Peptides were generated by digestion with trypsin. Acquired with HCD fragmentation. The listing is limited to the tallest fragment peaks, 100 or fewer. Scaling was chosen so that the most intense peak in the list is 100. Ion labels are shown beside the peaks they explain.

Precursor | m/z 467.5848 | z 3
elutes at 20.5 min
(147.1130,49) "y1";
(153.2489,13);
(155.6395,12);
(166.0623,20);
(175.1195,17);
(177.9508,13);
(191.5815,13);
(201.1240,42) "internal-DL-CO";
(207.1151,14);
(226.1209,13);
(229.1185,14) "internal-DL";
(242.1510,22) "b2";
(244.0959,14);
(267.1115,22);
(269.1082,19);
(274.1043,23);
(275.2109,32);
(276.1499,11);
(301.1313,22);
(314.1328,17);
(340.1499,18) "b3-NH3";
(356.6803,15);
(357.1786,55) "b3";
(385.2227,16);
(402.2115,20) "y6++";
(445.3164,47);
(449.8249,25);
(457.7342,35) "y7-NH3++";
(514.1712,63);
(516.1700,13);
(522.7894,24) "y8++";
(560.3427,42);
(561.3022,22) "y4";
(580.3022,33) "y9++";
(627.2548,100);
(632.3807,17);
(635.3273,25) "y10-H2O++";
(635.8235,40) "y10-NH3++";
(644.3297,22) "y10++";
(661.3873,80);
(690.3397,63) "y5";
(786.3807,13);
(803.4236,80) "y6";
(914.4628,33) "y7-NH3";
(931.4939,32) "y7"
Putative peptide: LQDLQLEEREK
Probability correct: 0.99
Mods: none; Monoisotopic mass: 1399.7307 Da; Error: +1.3 ppm; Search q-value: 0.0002; Neutral mass: 1399.733 Da
Probably co-isolated: SC(cam)HELITDGLKK (3+, m/z 467.58): 445.3164: y4; 514.1712: b4; 560.3427: y5; 627.2548: b5; 661.3873: y6